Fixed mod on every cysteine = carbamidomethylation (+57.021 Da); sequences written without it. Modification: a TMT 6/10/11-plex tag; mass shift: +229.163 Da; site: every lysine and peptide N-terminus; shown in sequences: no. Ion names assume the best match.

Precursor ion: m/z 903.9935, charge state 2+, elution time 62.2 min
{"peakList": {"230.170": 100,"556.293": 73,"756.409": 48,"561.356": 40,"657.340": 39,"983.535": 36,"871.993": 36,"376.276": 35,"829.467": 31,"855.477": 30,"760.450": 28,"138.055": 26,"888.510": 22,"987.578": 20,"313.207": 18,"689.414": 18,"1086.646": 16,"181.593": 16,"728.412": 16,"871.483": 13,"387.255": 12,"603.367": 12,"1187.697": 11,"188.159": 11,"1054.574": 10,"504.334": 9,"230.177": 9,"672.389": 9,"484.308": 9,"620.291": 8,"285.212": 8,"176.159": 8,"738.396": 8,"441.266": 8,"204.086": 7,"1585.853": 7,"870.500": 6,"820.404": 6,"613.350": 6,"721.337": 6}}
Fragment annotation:
mz,ion
230.170,whole tag
376.276,y1
441.266,b2-CH4SO
504.334,y2
556.293,b3-CH4SO
561.356,y3
620.291,b3
657.340,b4-CH4SO
672.389,y4-NH3
689.414,y4
721.337,b4
756.409,b5-CH4SO
760.450,y5
820.404,b5
855.477,b6-CH4SO
871.483,y6-NH3
871.993,parent-CH4SO(2+)
888.510,y6
983.535,b7-CH4SO
987.578,y7
1054.574,b8-CH4SO
1086.646,y8
1187.697,y9
Matches:
1) M[Oxidation]QDTVVQAQGQK	very high
Elemental formula: C70[13C]8H133N19[15N]2O25S | Precursor error: +0.7 ppm | Intensity explained: 75% | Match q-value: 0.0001 | Precursor neutral mass: 1805.972 Da

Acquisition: The sample comes from Sus scrofa domesticus. The study compares lung proteomes of control pigs and pigs that breathed hydrogen sulfide, using this as a test case for MS2, SPS-MS3 and real-time-search MS3 acquisition of TMT-labelled peptides. All conditions are pooled in one TMT 11-plex, so each run holds a mix of control and H2S samples and differs only in acquisition method. Lung proteins extracted by boiling in SDS/NP-40 lysis buffer, BCA and in-gel quantitation, TMT 11-plex labelling, peptide fractionation, Orbitrap LC-MS with MS2, SPS-MS3 or RTS-MS3 acquisition. Experimental condition: material: lung tissue; tmt mix: control and hydrogen sulfide inhalation lung samples; fraction: fraction 4. The protease here was trypsin. MS/MS on Orbitrap Fusion Lumos, fragmentation by HCD.